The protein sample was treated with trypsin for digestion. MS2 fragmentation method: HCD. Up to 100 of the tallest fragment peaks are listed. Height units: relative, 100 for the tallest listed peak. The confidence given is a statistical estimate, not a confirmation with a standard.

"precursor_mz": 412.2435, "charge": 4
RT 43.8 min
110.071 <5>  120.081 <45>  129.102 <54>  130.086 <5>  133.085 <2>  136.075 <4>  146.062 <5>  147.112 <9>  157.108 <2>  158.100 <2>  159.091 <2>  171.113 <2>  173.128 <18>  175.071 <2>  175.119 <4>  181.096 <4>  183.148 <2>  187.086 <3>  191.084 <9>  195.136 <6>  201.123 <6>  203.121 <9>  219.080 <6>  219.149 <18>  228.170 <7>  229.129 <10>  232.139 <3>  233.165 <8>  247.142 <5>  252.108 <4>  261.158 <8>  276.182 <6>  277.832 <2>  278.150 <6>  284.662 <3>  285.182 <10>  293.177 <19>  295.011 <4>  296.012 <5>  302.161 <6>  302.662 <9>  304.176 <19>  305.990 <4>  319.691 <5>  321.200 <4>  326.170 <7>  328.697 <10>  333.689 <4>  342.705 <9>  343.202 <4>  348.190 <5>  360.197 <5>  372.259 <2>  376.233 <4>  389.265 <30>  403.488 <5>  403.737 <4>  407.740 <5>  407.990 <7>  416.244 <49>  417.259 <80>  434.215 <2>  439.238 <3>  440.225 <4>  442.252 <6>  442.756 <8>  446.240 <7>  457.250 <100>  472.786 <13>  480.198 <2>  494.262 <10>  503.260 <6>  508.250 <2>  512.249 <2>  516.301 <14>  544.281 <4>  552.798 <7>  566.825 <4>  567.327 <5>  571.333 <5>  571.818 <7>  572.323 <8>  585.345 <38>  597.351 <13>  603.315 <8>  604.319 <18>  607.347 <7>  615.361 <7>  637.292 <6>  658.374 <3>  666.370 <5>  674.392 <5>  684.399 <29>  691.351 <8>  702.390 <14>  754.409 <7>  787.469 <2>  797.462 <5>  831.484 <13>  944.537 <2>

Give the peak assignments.
457.250,y4
417.259,b3
416.244,y7^2+
120.081,immonium F
585.345,y5
389.265,a3
293.177,y5^2+
304.176,b2
173.128,SI-CO internal
219.149,FV-CO internal
516.301,y9^2+
702.390,b6
472.786,y8^2+
597.351,b5-H2O
831.484,y7
229.129,y4^2+
261.158,FI internal
233.165,FI-CO internal
228.170,VK internal
615.361,b5
407.990,prec-NH3^4+
201.123,SI internal
276.182,a2
348.190,SIF internal
797.462,b7-H2O
247.142,FV internal
567.327,y10^2+ iso1
674.392,a6
407.740,prec-H2O^4+
360.197,y3
440.225,y4-NH3
175.119,y1
566.825,y10^2+
439.238,y4-H2O
232.139,y2
284.662,y5-NH3^2+
277.832,y7^3+
157.108,y1-H2O
944.537,b8-H2O

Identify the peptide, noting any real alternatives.
1. RFIPTSIFVKPQGR | firm, 99%

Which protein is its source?
Trafficking protein particle complex subunit 11 (TRAPPC11, Q7Z392), residues 1110 to 1123.

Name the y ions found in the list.
y1, y2, y3, y4, y5, y7, y8, y9 and y10.

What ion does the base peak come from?
The annotation at m/z 457.250 is y4, which stands for the last 4 residues (PQGR), charge 1+.